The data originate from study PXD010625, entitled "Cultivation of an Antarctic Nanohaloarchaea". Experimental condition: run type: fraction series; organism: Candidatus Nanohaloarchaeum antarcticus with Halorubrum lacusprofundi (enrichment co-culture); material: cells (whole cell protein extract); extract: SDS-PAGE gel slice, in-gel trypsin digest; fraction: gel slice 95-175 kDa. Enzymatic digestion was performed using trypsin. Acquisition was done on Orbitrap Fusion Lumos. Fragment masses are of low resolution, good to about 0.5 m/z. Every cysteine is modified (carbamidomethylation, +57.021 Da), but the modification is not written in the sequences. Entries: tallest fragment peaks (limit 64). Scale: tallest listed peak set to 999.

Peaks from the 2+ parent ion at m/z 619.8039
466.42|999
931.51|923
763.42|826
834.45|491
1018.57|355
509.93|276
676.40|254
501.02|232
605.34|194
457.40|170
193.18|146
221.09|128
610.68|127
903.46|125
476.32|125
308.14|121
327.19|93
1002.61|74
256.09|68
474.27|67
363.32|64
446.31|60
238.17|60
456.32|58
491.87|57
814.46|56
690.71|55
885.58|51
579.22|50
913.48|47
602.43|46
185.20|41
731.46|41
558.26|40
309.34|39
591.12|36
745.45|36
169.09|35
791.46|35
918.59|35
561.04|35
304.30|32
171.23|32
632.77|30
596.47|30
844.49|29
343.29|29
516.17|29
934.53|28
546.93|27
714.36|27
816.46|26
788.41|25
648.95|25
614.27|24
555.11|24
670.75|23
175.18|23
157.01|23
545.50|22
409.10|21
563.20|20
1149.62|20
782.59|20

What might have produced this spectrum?
GYSPASAELTSR
Est. probability: 99%

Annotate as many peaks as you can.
{"y9²⁺": 466.42, "y9": 931.51, "y7": 763.42, "y8": 834.45, "y10": 1018.57, "y10²⁺": 509.93, "y6": 676.40, "y10-H2O²⁺": 501.02, "y5": 605.34, "y9-H2O²⁺": 457.40, "a2": 193.18, "b2": 221.09, "precursor-H2O²⁺": 610.68, "y4 or b5": 476.32, "b3": 308.14, "y3": 363.32, "y9-H2O": 913.48, "y8-H2O": 816.46, "y1": 175.18, "b6": 563.20}